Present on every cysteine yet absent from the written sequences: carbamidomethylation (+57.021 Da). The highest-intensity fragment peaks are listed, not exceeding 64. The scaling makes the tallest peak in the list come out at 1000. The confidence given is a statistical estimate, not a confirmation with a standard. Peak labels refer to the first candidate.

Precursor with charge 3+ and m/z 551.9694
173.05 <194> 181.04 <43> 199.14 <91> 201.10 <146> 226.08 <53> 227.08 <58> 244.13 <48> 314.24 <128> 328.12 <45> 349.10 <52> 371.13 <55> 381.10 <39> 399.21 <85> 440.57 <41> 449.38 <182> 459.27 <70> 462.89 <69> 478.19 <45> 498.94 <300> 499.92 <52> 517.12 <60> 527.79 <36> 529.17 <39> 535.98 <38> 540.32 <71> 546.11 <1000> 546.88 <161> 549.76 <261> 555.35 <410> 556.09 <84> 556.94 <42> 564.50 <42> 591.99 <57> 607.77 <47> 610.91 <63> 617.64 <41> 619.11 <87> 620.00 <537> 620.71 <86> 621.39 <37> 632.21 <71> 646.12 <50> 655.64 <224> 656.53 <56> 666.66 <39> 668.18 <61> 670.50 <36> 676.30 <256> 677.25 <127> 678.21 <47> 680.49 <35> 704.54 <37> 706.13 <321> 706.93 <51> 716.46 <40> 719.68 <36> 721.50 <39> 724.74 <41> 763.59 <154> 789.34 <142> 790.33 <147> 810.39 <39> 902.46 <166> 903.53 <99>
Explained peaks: 173.05 -> b3^2+, 226.08 -> b2-18, 227.08 -> b2-17, 244.13 -> b2, 328.12 -> b3-17, 399.21 -> b4-17, 449.38 -> y8^2+, 498.94 -> y9^2+ or b10-18^2+, 546.11 -> p-18^3+, 555.35 -> y10^2+, 620.00 -> y11^2+, 655.64 -> y12^2+, 706.13 -> y13^2+, 763.59 -> y14^2+
Candidate: QDTAEIVAEGLRPVR (confidence 99%)
Molecular formula: C70H120N22O24; Cleavages seen: 6 of 14; Source protein: Tryptophan--tRNA ligase (trpS, D6GSQ9); Stretches of unproven order: I6-V7, A8-R15

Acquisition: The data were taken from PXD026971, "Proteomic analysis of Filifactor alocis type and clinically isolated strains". organism=Filifactor alocis. Experimental condition: material: cells; medium: fastidious anaerobe agar; time: 3 days; extract: tryptic digest (PreOmics iST). Protease used: trypsin. Instrument used: Orbitrap Fusion. Fragmentation used: HCD. MS2 resolution: low (0.5 m/z tolerance).